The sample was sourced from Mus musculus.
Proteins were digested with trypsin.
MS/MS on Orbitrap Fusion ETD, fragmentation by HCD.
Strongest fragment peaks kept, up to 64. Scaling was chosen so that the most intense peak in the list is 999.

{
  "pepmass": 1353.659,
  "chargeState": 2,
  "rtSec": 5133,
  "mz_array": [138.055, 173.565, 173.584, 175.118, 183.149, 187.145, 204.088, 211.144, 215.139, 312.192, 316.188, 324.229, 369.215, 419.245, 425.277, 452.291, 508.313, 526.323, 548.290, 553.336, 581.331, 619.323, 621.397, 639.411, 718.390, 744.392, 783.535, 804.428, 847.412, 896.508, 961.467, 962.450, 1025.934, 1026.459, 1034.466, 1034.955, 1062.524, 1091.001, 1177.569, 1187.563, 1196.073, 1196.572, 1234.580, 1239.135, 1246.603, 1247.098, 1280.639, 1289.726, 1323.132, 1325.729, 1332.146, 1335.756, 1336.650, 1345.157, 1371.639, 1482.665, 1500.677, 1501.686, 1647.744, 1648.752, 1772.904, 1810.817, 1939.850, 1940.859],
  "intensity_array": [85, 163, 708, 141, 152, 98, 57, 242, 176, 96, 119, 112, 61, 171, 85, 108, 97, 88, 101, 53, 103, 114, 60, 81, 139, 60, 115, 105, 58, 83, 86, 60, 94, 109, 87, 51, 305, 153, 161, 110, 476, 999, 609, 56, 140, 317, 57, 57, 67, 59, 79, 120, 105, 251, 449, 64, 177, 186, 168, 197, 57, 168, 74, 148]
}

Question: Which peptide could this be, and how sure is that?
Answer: TLTPIIQEYFEHGDTNEVAEMLR (secure, 99%)

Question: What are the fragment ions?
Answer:
m/z 1196.572: y20(2+) M+1
m/z 1234.580: y11
m/z 1196.073: y20(2+)
m/z 1371.639: y12
m/z 1247.098: y21(2+) M+1
m/z 1062.524: y9
m/z 1345.157: precursor-17(2+)
m/z 211.144: internal-PI
m/z 1648.752: y14 M+1
m/z 1501.686: y13 M+1
m/z 1500.677: y13
m/z 215.139: b2
m/z 419.245: y3
m/z 1810.817: y15
m/z 1647.744: y14
m/z 1177.569: y10
m/z 1091.001: y18(2+)
m/z 183.149: internal-PI-28
m/z 1940.859: y16 M+1
m/z 175.118: y1
m/z 1246.603: y21(2+)
m/z 718.390: y6
m/z 316.188: b3
m/z 619.323: y5
m/z 324.229: internal-PII
m/z 1187.563: y20-17(2+)
m/z 452.291: internal-PIIQ
m/z 581.331: internal-PIIQE
m/z 548.290: y4
m/z 187.145: a2
m/z 508.313: b5-18
m/z 312.192: internal-LTP
m/z 1025.934: y17-17(2+)
m/z 526.323: b5
m/z 1034.466: y17(2+)
m/z 961.467: y8
m/z 425.277: internal-LTPI
m/z 896.508: b8
m/z 639.411: b6
m/z 1939.850: y16
m/z 1482.665: y13-18
m/z 744.392: internal-PIIQEY
m/z 621.397: b6-18